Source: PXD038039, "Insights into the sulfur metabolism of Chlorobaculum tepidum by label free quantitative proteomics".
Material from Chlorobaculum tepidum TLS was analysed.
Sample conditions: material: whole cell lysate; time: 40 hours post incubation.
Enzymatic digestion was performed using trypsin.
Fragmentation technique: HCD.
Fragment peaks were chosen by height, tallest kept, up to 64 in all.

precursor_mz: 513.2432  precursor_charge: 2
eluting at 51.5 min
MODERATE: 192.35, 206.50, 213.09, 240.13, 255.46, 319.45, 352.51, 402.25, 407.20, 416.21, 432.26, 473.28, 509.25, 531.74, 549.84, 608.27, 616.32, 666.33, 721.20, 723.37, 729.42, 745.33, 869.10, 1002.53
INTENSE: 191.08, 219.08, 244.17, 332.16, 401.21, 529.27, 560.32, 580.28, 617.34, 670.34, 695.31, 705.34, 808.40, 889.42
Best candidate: PDFHQPER [confident, 98%]
Mods: none
Monoisotopic mass: 1024.4726 Da
Precursor mass error: -0.8 ppm
Explained intensity: 16%
Backbone bonds with an ion: 4 of 7
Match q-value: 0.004
From protein: UDP-N-acetylenolpyruvoylglucosamine reductase (murB, Q8KD27)
Protein positions: 516-523
Measured neutral mass: 1024.472 Da
Specificity: one end was not made by the enzyme
Ions assigned: 213.09 -> b2; 332.16 -> a3; 401.21 -> y3; 407.20 -> y6++; 529.27 -> y4; 666.33 -> y5